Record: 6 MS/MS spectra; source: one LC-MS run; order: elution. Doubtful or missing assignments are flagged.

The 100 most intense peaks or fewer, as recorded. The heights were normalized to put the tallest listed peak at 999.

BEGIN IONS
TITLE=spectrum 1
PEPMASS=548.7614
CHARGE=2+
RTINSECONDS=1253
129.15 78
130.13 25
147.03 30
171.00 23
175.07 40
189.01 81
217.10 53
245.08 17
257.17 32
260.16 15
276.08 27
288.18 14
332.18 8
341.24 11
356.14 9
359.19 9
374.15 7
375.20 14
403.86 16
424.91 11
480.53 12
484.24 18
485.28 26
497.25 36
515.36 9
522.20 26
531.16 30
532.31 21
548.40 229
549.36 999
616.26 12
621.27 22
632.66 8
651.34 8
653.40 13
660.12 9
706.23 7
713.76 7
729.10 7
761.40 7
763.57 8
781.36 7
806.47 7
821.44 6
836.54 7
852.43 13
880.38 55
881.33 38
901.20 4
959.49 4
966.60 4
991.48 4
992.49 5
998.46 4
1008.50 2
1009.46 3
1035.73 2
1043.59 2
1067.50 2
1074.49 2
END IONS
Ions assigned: y1 = 147.03, y2 = 260.16, y3 = 359.19, y4 = 522.20, y5 = 651.34, y8 = 880.38, y9 = 1009.46, b2 = 217.10, y1-H2O = 129.15, y3-H2O = 341.24, y9-H2O = 991.48, y9-NH3 = 992.49, a2 = 189.01, y8 13C = 881.33
Leading candidate: SEGGDEYVIK (98%)
Share of listed intensity explained: 19%
Cleavages seen: 7 of 9
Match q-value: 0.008
Stretches of unproven order: G3-D5

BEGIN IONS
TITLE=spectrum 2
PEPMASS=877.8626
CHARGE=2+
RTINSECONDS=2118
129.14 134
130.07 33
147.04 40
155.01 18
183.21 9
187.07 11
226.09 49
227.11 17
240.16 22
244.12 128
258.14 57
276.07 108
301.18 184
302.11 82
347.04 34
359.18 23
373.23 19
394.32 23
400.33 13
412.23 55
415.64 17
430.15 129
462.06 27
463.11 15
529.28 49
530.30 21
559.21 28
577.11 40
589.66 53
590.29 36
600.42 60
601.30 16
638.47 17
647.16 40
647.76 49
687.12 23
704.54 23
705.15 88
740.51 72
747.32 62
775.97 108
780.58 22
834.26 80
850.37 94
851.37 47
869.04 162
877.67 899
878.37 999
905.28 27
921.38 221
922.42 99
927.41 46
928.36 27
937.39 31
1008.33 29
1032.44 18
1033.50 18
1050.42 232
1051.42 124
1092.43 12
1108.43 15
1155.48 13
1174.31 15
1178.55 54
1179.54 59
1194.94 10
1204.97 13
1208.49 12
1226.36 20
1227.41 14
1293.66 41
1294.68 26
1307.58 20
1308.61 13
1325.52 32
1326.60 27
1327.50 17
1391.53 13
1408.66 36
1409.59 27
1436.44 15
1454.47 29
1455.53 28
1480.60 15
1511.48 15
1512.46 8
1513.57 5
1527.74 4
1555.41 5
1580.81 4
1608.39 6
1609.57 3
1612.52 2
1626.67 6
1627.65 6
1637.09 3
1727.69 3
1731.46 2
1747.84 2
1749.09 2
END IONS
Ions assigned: none made
Leading candidate: no peptide assigned

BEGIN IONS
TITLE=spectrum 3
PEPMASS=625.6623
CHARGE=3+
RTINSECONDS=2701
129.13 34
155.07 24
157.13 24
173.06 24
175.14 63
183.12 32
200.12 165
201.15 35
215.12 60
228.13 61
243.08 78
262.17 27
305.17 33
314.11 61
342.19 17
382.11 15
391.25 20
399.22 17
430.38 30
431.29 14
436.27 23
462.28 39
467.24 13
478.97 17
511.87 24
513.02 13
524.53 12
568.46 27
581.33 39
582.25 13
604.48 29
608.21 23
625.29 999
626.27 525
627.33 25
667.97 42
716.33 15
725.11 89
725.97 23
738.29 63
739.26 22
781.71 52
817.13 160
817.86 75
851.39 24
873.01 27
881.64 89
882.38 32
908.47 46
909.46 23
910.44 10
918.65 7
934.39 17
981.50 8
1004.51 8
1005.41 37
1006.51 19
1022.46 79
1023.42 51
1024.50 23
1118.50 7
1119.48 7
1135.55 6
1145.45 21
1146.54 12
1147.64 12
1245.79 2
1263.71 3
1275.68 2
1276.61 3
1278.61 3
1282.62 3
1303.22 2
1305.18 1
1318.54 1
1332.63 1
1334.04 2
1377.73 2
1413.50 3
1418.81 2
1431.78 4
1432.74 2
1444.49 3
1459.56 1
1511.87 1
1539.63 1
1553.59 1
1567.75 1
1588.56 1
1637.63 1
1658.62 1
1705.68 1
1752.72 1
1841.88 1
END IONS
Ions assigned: y1 = 175.14, y3 = 430.38, y8 = 1022.46, y8²⁺ = 511.87, y9 = 1135.55, y9²⁺ = 568.46, y11²⁺ = 667.97, y12²⁺ = 725.11, y13²⁺ = 781.71, y14²⁺ = 817.13, y15²⁺ = 881.64, b2 = 243.08, b3 = 314.11, b15²⁺ = 851.39, y1-H2O = 157.13, y7-NH3 = 934.39, y8-H2O = 1004.51, y8-NH3 = 1005.41, y9-NH3 = 1118.50, y12-NH3 = 1431.78, a2 = 215.12, a4 = 399.22, y8-NH3 13C = 1006.51, y8 13C = 1023.42, y12-NH3 13C = 1432.74
Leading candidate: IEAINQAIANEYDVRR (99%)
Share of listed intensity explained: 28%
Cleavages seen: 9 of 15
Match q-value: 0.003
Stretches of unproven order: Q6-A7, A9-D13, V14-R15

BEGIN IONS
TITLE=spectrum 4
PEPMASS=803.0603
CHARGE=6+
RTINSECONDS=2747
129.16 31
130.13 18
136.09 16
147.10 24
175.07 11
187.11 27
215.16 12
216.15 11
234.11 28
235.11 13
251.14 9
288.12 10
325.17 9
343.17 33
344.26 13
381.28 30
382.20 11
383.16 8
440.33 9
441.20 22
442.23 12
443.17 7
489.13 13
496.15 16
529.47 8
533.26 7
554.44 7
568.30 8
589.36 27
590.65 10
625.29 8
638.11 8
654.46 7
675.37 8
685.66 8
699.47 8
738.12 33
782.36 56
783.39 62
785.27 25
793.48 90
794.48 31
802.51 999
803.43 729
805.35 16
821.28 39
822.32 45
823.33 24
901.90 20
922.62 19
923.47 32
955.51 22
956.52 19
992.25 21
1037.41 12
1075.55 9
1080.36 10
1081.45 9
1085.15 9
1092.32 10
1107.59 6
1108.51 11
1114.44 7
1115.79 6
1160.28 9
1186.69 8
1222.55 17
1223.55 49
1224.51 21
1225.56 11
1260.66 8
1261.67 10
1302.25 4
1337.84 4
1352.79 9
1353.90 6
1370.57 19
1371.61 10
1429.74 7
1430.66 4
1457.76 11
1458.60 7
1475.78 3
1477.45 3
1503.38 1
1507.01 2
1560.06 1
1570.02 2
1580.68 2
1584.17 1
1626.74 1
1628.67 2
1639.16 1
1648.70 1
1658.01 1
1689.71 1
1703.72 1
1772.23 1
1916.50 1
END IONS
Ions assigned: none made
Leading candidate: unknown

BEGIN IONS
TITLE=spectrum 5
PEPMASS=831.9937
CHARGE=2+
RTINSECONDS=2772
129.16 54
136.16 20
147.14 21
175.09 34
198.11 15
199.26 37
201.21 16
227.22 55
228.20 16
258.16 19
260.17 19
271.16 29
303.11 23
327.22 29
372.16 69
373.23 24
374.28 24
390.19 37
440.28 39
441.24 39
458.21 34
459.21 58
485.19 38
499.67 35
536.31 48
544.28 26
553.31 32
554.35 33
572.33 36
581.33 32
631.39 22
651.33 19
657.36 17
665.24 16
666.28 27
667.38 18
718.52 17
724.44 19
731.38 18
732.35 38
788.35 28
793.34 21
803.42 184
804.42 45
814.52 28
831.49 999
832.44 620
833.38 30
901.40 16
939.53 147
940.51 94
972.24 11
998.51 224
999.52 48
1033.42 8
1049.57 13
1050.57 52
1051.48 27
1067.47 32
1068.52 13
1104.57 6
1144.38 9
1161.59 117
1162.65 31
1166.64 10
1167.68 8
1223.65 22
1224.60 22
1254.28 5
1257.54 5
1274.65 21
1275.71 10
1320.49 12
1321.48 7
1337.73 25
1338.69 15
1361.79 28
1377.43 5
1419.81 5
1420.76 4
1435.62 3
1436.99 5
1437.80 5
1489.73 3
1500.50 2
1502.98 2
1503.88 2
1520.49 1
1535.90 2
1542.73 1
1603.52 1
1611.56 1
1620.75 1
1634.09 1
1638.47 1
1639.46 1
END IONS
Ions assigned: y1 = 147.14, y8 = 939.53, y9 = 1067.47, y10 = 1166.64, y11 = 1223.65, y12 = 1337.73, y13 = 1436.99, b2 = 227.22, b4 = 440.28, b7 = 724.44, y1-H2O = 129.16, y2-NH3 = 258.16, y9-H2O = 1049.57, y9-NH3 = 1050.57, y13-NH3 = 1419.81, b8-H2O = 803.42, b9-NH3 = 901.40, a2 = 199.26, y8 13C = 940.51, y9-NH3 13C = 1051.48, y9 13C = 1068.52, y10 13C = 1167.68, y12 13C = 1338.69, y13-NH3 13C = 1420.76, y13 13C = 1437.80
Leading candidate: LLVNGVQPPVIEEKK (95%)
Share of listed intensity explained: 22%
Cleavages seen: 7 of 14
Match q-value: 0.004
Stretches of unproven order: P8-K14

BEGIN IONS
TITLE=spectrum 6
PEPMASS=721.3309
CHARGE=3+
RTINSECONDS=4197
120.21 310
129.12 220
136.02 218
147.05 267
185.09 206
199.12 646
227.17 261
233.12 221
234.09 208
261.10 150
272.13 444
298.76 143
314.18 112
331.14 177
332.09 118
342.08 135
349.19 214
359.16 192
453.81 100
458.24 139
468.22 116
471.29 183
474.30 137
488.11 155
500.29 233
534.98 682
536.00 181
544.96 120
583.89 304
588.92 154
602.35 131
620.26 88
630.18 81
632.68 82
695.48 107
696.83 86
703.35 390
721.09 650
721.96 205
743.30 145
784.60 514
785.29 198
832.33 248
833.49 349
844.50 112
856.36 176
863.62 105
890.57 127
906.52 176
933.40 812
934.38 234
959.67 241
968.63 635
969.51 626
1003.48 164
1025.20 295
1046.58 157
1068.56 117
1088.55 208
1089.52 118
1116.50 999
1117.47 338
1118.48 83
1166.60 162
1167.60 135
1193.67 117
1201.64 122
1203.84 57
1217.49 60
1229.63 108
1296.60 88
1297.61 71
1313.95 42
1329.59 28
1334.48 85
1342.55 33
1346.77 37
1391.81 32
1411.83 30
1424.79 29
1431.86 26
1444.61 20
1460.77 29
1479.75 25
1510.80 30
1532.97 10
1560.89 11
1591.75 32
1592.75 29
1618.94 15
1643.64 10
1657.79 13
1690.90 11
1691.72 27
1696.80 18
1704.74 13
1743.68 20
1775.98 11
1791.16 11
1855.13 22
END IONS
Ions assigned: none made
Leading candidate: no reliable match

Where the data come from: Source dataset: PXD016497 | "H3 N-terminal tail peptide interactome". Source species: Xenopus laevis. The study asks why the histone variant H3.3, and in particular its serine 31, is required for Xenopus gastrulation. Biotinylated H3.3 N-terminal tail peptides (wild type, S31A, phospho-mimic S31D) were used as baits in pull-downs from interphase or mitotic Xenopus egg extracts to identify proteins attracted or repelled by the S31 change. Sample conditions: material: egg extract; extract: biotinylated H3.3 N-terminal tail peptide pull-down, streptavidin beads. Proteolysis: trypsin. Recorded with HCD fragmentation (instrument: Orbitrap Fusion). Fragments were measured at unit resolution, so match them within 0.5 m/z.